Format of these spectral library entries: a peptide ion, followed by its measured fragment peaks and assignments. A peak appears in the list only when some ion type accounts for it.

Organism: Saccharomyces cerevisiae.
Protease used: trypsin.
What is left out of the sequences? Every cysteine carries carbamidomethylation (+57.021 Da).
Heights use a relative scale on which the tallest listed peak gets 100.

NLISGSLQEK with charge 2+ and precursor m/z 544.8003
748.381 100.0 "y(7)"
861.463 62.2 "y(8)"
661.349 44.6 "y(6)"
341.217 13.1 "b(3)"
730.371 7.3 "y(7)-H2O"
422.228 5.6 "y(8)-H2O++"
604.327 5.6 "y(5)"
387.189 4.9 "y(3)-NH3"
200.136 4.4 "a(2)"
517.296 3.6 "y(4)"
404.213 2.6 "y(3)"
228.135 2.2 "b(2)"
Confidence in the match: secure, 99%

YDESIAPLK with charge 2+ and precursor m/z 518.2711
757.444 100.0 "y(7)"
872.470 84.2 "y(8)"
357.248 55.0 "y(3)"
628.399 51.4 "y(6)"
428.283 37.5 "y(4)"
251.102 26.6 "a(2)"
541.369 24.0 "y(5)"
279.096 22.5 "b(2)"
739.431 16.1 "y(7)-H2O"
477.164 14.1 "b(4)-H2O"
590.238 8.8 "b(5)-H2O"
679.287 8.0 "b(6)"
408.141 7.8 "b(3)"
854.455 7.2 "y(8)-H2O"
661.279 7.1 "b(6)-H2O"
495.173 5.5 "b(4)"
370.222 3.8 "y(7)-H2O++"
889.436 3.8 "b(8)"
Confidence in the match: secure, 99%

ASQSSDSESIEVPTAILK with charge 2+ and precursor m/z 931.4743
1861.943 100.0 "parent"
642.416 79.6 "y(6)"
870.529 20.7 "y(8)"
1703.870 15.6 "y(16)"
741.488 12.1 "y(7)"
792.299 10.3 "b(8)"
645.244 8.4 "b(7)-H2O"
576.227 6.8 "b(6)"
922.471 6.6 "parent-H2O++"
774.283 5.8 "b(8)-H2O"
1070.649 5.3 "y(10)"
788.400 5.2 "y(15)++"
373.283 4.8 "y(3)"
992.415 4.7 "b(10)"
418.157 4.6 "int(QSSD)"
663.259 4.2 "b(7)"
377.127 4.1 "int(SSDS)"
461.192 3.9 "b(5)"
287.132 3.8 "b(3)"
444.315 3.5 "y(4)"
260.192 3.3 "y(2)"
843.430 2.9 "y(16)-H2O++"
Confidence in the match: secure, 99%